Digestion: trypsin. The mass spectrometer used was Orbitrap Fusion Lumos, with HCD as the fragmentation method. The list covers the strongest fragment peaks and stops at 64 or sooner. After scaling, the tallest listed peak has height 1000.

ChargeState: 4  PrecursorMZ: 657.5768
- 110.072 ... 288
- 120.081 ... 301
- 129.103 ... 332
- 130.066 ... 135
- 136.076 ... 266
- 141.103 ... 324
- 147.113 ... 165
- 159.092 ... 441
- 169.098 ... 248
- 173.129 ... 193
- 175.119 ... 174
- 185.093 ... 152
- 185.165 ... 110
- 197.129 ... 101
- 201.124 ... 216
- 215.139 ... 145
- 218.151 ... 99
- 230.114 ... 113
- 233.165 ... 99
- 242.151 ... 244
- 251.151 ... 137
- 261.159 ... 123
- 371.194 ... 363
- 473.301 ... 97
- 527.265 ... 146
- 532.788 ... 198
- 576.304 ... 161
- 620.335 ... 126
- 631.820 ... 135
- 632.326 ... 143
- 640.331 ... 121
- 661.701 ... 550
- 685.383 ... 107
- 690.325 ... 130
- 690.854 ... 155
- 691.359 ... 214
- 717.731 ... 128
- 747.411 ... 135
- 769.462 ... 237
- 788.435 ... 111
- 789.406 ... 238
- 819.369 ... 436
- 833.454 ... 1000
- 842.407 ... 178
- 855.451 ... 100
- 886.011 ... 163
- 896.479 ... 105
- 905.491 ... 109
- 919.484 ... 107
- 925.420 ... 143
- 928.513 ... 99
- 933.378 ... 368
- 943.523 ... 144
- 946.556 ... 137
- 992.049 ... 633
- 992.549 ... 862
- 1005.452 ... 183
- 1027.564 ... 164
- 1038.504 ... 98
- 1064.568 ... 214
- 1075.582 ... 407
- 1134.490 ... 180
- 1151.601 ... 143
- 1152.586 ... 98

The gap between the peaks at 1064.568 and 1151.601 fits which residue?
Gap: 87.033 | Match: serine (S) | Residue mass: 87.032

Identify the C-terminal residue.
Lysine, written K.

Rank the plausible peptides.
HLFEYEWELTQSPAGAHQWVAK
Certainty: confident
Other candidates: none

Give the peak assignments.
mz,ion
110.072,imm(H)
120.081,imm(F)
129.103,y1-H2O
136.076,imm(Y)
147.113,y1
159.092,imm(W)
201.124,y2-NH3
218.151,y2
251.151,b2
527.265,b4
532.788,y10^2
576.304,y11^2
631.820,y12-NH3^2
632.326,y12-NH3^2 isotope
640.331,y12^2
690.325,b5
690.854,y13^2
691.359,y13^2 isotope
819.369,b6
896.479,y8
1005.452,b7
1064.568,y10
1134.490,b8
1151.601,y11

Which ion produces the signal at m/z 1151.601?
m/z 1151.601 is identified as y11, representing the last 11 residues (SPAGAHQWVAK), charge 1+.